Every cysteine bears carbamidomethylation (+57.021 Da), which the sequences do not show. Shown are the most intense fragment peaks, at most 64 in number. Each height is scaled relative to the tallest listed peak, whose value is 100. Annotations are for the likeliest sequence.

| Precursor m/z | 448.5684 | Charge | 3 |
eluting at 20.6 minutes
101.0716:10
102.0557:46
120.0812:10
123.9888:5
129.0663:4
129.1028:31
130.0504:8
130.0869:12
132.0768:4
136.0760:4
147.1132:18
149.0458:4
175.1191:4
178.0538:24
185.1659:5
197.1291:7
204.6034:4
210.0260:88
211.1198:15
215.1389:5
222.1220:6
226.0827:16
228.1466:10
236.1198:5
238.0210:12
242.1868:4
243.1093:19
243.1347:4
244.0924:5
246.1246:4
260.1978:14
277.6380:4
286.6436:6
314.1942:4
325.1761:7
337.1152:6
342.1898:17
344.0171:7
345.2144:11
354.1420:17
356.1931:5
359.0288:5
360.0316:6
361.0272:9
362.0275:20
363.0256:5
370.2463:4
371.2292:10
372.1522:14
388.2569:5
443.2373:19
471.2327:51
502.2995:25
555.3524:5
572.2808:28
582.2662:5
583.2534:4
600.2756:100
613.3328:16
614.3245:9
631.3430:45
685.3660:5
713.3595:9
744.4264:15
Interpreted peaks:
ion	m/z
y1 +K	147.1132
y2 +L	260.1978
y3 +Q	388.2569
y4 +N	502.2995
y5 +E	631.3430
y6 +I	744.4264
b2 +AR	228.1466
b3 +N	342.1898
b4 +E	471.2327
b4++	236.1198
b5 +E	600.2756
b6 +I	713.3595
y1-H2O	129.1028
y1-NH3	130.0869
y2-H2O	242.1868
y3-H2O	370.2463
y3-NH3	371.2292
y5-H2O	613.3328
b2-NH3	211.1198
b5-H2O	582.2662
b5-NH3	583.2534
a3	314.1942
a4	443.2373
a5	572.2808
a6	685.3660
internal-EI-CO	215.1389
internal-NE-H2O	226.0827
internal-NQ	243.1093
internal-EI	243.1347
internal-NE	244.0924
internal-ENQ-H2O	354.1420
internal-NQL	356.1931
internal-ENQ	372.1522
imm Q	101.0716
imm E	102.0557
Peptide call: ARNEEIENQLK, probability 99%
Modifications: none; Monoisotopic mass: 1342.6841 Da; Intensity explained: 67%; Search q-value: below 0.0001; Source protein: Uncharacterized protein (FUG_LOCUS407374, A0A2H3HBK8); Residues: 14-24; Species: Gibberella zeae; Precursor neutral mass: 1342.683 Da

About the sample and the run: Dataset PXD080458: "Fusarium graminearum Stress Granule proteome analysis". In terms of species, the sample is from Fusarium graminearum. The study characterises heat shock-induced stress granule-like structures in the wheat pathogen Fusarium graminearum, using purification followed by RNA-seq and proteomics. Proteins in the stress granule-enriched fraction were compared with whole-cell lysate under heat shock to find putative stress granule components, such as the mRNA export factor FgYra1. Sample details: extract: stress granule-enriched fraction. The digestion used trypsin. MS/MS acquired on Q Exactive.